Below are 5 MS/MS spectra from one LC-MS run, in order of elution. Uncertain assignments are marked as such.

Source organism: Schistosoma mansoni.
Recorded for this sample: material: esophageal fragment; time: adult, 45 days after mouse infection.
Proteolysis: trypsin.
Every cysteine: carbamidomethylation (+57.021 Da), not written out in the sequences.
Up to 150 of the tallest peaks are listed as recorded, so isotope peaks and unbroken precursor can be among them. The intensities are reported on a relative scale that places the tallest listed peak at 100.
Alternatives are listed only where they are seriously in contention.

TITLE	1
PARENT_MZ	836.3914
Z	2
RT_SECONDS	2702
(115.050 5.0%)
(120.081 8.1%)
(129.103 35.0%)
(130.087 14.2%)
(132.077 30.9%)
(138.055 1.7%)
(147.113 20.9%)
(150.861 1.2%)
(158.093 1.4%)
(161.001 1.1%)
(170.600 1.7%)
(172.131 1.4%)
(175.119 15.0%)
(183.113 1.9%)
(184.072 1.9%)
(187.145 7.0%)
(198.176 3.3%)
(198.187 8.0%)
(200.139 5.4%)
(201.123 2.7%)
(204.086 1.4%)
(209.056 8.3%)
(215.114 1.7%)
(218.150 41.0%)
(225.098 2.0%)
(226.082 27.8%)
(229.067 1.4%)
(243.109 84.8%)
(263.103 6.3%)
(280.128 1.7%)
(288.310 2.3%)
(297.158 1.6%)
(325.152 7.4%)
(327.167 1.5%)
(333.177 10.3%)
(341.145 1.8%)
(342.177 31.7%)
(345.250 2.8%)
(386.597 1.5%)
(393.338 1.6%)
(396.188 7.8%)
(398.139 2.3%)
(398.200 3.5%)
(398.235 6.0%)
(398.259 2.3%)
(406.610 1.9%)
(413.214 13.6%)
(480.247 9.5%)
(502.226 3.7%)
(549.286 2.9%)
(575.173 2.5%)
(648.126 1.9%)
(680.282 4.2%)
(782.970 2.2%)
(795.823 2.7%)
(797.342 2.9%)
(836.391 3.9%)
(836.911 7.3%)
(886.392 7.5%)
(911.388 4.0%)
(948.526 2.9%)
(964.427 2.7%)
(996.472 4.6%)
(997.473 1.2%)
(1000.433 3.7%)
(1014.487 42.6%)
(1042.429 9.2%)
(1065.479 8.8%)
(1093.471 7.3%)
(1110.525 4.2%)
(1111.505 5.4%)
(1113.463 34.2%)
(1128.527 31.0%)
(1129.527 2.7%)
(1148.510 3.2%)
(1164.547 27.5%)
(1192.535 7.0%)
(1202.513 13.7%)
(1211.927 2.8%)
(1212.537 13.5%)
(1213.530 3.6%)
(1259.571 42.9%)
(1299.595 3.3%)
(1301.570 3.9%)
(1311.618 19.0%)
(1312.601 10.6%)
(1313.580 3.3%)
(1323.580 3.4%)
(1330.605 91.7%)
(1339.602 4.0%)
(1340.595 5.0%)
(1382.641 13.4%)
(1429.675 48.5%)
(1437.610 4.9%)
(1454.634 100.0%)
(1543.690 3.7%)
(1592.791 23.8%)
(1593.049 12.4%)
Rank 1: unknown

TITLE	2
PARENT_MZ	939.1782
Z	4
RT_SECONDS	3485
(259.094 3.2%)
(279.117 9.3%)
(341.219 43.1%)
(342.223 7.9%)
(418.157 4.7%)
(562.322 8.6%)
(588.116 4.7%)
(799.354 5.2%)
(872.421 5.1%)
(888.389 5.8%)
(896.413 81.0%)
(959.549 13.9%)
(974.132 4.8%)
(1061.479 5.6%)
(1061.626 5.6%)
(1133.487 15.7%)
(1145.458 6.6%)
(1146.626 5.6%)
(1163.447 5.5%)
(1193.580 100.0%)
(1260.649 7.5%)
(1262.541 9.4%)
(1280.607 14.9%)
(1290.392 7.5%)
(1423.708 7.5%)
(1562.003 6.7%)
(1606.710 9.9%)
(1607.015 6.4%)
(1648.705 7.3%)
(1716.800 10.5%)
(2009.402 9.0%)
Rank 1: FMEENPHLGLPGDDEEEVYEYDADGNIIGTEKK (confidence 0.60)
Annotation: 279.117 [b2] | 562.322 [y5] | 959.549 [y9] | 1260.649 [y12] | 1423.708 [y13]

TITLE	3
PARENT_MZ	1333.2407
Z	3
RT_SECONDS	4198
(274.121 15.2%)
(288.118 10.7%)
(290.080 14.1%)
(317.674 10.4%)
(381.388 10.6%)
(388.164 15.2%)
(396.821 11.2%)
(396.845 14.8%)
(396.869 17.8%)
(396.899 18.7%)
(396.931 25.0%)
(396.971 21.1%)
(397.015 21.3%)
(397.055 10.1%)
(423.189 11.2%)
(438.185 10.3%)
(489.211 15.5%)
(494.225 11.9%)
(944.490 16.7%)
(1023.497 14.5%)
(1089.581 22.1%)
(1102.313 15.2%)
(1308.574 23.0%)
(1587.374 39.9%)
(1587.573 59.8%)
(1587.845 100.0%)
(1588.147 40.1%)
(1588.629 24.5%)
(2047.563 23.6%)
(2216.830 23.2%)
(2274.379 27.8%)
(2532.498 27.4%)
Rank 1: no confident match

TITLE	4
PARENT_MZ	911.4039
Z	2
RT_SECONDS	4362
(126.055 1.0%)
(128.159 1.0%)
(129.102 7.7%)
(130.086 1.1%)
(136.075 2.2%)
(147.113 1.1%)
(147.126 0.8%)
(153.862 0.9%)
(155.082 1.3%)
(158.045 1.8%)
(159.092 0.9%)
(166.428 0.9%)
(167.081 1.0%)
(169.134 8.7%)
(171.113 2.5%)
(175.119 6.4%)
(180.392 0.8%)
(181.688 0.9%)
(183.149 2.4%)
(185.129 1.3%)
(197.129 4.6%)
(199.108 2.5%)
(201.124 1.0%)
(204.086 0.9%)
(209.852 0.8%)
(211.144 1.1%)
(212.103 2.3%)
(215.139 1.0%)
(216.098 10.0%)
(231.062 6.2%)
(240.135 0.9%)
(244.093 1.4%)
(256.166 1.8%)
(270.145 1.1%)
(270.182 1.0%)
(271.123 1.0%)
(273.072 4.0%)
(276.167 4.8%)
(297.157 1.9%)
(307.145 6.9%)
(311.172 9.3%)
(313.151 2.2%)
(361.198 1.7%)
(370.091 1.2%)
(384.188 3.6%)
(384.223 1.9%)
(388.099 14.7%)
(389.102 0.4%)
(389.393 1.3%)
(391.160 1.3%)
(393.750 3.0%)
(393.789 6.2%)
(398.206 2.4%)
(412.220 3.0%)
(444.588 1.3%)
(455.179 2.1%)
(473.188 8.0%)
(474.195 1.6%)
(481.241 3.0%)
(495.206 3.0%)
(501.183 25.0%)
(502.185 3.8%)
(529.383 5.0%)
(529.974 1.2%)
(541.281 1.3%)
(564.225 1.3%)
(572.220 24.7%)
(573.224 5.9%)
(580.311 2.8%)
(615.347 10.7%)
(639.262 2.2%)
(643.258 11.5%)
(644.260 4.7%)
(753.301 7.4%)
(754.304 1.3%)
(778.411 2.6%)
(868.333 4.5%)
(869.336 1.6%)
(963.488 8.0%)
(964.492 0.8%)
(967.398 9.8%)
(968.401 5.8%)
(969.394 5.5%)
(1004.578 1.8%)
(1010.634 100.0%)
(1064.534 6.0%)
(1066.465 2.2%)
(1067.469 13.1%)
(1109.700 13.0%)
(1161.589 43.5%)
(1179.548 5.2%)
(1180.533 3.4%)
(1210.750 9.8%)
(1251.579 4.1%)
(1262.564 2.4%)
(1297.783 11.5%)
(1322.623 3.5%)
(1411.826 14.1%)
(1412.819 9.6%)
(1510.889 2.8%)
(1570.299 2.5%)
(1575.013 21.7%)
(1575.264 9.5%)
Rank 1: unknown

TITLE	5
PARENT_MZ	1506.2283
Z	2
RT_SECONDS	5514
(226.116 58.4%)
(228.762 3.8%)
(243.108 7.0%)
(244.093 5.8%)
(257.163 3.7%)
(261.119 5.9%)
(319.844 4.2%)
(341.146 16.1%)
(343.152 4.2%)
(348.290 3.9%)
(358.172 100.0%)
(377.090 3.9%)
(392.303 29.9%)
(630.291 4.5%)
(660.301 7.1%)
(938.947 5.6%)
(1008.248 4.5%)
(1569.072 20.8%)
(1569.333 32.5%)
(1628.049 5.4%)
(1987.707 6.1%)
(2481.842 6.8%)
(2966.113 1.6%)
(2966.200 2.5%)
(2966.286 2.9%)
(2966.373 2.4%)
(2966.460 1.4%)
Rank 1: ESCVLALDIANYIASPEQFQYAAVPQN (confidence 0.60)
Annotation: 243.108 [y2-H2O] | 244.093 [y2-NH3] | 261.119 [y2] | 341.146 [y3-NH3] | 358.172 [y3] | 630.291 [internal PEQFQ] | 660.301 [b6]